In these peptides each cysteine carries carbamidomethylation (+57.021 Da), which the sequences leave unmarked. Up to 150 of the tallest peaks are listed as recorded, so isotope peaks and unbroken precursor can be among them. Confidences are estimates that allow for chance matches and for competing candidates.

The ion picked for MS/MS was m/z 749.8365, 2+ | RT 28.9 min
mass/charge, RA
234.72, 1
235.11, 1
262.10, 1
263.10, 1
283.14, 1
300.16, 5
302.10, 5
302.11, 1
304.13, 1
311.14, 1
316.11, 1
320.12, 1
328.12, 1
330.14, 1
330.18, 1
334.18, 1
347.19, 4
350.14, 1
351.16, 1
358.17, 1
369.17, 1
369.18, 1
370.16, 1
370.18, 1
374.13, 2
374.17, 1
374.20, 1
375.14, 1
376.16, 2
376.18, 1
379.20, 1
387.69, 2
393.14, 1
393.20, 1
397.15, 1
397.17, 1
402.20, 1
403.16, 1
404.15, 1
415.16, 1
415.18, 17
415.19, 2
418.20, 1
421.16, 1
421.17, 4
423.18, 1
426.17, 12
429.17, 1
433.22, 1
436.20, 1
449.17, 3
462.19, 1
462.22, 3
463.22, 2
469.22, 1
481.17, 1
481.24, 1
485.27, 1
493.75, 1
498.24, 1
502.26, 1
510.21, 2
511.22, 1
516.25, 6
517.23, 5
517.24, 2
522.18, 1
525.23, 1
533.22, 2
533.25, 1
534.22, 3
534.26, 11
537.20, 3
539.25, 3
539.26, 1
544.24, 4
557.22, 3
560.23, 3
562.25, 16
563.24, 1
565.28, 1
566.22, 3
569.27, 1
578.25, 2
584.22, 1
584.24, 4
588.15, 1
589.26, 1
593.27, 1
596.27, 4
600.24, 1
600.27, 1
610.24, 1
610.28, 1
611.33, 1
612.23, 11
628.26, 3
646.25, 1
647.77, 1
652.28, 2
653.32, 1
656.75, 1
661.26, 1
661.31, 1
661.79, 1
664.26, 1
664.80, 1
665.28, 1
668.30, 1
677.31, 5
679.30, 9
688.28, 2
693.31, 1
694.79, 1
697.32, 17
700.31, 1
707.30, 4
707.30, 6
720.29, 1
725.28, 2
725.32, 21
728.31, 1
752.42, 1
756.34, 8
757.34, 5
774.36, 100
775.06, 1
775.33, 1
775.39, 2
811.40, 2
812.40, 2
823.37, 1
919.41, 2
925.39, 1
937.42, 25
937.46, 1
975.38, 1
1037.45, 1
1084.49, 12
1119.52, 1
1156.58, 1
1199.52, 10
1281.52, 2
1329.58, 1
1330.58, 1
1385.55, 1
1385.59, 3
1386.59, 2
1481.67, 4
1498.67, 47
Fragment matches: 347.19 -> y_3 +EAK, 462.22 -> y_4 +D, 677.31 -> y_6 +NT, 774.36 -> y_7 +P, 387.69 -> y_7^2, 937.42 -> y_8 +Y, 469.22 -> y_8^2, 1084.49 -> y_9 +F, 1199.52 -> y_10 +D, 600.27 -> y_10^2, 1385.59 -> y_12 +GE, 693.31 -> y_12^2, 300.16 -> b_3 +LGE, 415.18 -> b_4 +D, 562.25 -> b_5 +F, 725.32 -> b_6 +Y, 1037.45 -> b_9 +PNT, 1281.52 -> b_11 +DE, 756.34 -> y_7-18, 919.41 -> y_8-18, 397.17 -> b_4-18, 544.24 -> b_5-18, 707.30 -> b_6-18, 534.26 -> a_5, 697.32 -> a_6, 1498.67 -> precursor, 302.10 -> int GED, 311.14 -> int FY, 426.17 -> int DFY, 449.17 -> int GEDF, 557.22 -> int PNTDE, 628.26 -> int PNTDEA, 463.22 -> y_4+i, 757.34 -> y_7-18+i, 1386.59 -> y_12+i
ID: LGEDFYPNTDEAK
How sure: 99%
Elemental formula: C66H95N15O25 | Monoisotopic mass: 1497.6624 Da | Precursor mass error: -2.6 ppm | Backbone bonds with an ion: 9 of 12 | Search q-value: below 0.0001 | Source protein: Conserved hypothetical cytosolic protein (CCNA_01139, A0A0H3C6K4) | Precursor neutral mass: 1497.658 Da | Residues whose order the peaks leave open: G2-E3, N8-T9, A12-K13

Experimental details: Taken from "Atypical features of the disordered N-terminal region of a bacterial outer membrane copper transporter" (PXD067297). The sample comes from Caulobacter vibrioides NA1000. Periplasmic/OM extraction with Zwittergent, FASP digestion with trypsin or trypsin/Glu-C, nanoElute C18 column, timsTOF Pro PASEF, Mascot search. The sample: strain: NA1000; medium: PYE. The protease used was trypsin. Instrument used: timsTOF Pro.